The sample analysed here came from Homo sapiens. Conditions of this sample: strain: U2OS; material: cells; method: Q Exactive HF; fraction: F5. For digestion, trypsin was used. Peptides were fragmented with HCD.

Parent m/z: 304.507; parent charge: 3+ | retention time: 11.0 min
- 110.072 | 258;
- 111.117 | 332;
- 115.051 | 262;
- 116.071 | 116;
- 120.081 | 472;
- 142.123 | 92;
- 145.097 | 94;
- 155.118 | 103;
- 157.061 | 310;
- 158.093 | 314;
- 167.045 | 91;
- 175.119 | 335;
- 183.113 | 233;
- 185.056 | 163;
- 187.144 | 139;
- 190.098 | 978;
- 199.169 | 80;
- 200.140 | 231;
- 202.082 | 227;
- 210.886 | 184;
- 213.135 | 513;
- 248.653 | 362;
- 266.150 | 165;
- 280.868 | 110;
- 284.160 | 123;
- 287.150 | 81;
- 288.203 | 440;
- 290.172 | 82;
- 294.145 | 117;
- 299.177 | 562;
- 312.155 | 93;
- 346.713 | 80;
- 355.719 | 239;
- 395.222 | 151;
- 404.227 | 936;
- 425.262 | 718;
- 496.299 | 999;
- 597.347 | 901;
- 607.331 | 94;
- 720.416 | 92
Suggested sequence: SNLTAHLR - secure, 99%
Modifications: none; Molecular formula: C38H66N14O12; Calculated mass: 910.4985 Da; Bond coverage: 6 of 7; Source protein: Zinc finger and SCAN domain-containing protein 32 (ZSCAN32, Q9NX65); Protein's organism: Homo sapiens; Measured neutral mass: 910.499 Da; Order not fixed by the main ion series: S1-N2
Identified fragments: immonium H = 110.072 | y1-NH3 = 158.093 | y1 = 175.119 | b2-NH3 = 185.056 | b2 = 202.082 | y3^2+ = 213.135 | y4^2+ = 248.653 | y2 = 288.203 | y5-H2O^2+ = 290.172 | y5^2+ = 299.177 | y6-H2O^2+ = 346.713 | y6^2+ = 355.719 | y7-NH3^2+ = 404.227 | y3 = 425.262 | y4 = 496.299 | y5 = 597.347